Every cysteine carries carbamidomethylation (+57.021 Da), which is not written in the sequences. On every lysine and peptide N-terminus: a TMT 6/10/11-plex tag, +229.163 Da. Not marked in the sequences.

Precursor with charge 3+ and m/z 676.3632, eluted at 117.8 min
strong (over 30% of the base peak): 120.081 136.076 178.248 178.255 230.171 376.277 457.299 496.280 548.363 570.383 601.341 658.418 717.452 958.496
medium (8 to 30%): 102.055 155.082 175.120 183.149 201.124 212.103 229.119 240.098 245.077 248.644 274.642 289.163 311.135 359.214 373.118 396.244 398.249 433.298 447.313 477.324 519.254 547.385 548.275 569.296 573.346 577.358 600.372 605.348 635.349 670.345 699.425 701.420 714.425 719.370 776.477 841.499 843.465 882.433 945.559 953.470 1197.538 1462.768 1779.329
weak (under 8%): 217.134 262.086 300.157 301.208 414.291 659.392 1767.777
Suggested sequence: GGILFIDEAYSLTENR
Chance of being right: 0.99
Modified residues: only the fixed ones | Elemental formula: C88[13C]4H144N21[15N]O29 | Monoisotopic mass: 2026.0574 Da | Mass error: +5.1 ppm | Matched intensity: 35% | Bond coverage: 11 of 15 | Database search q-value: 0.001 | Source protein: AAA ATPase central domain protein (Dhaf_3309, B8G2H7) | Taxon: Desulfitobacterium hafniense | Precursor neutral mass: 2026.068 Da | Order not fixed by the main ion series: G1-I3, S11-L12, T13-E14
Peaks accounted for: E immonium 102.055, F immonium 120.081, Y immonium 136.076, y1 175.120, intact tag 230.171, y2 289.163, b3 457.299, y4 519.254, b4 570.383, b5 717.452, y6 719.370, y7 882.433, b7 945.559, y8 953.470, y10 1197.538

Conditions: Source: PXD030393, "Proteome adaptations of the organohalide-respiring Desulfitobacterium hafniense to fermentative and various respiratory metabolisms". Sample species: Desulfitobacterium hafniense DCB-2. Sample conditions: strain: DCB-2; material: cells; extract: OFF-Gel peptide fraction; fraction: 01. For digestion, trypsin was used. The instrument in this experiment was Orbitrap Fusion Lumos; ions were fragmented by HCD.